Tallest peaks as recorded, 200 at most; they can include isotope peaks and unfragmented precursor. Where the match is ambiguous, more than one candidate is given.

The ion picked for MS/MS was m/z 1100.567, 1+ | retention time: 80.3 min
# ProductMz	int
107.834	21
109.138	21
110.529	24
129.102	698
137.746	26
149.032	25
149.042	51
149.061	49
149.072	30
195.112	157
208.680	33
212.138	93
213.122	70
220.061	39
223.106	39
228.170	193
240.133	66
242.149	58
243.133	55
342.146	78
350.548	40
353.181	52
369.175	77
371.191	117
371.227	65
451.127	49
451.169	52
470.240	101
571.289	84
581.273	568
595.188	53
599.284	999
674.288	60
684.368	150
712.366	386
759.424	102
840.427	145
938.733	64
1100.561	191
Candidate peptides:
1. (-17.03)-QMVKELQEI [confident, 99%]
Modified residues: cyclisation to pyroglutamate on the N-terminus; Molecular formula: C48H81N11O16S; Share of listed intensity explained: 64%; Cleavages seen: 5 of 8; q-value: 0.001; Protein match: NF-kappa-B inhibitor alpha (NFKBIA, P25963); Position in protein: 44-52; Observed mass: 1099.560 Da; Order taken from the database: Q1-V3, E8-I9
Explained peaks:
228.170 → internal-VK
242.149 → internal-LQ
243.133 → y2-18
342.146 → b3
371.191 → y3-18
371.227 → internal-KEL
470.240 → b4
571.289 → a5
581.273 → b5-18
599.284 → b5
684.368 → a6
712.366 → b6
759.424 → y6
840.427 → b7
1100.561 → parent

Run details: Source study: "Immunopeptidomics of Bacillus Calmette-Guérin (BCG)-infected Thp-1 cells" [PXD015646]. Conditions of this sample: organism: Homo sapiens infected with Mycobacterium bovis BCG; strain: THP-1; material: macrophage-like cells (PMA-differentiated); treatment: infection with BCG-GFP; extract: HLA class I-bound peptides (W6/32 immunoprecipitation); fraction: pooled odd HPLC fractions. Peptides analyzed as is, no protease digest. Instrument = Orbitrap Fusion Lumos.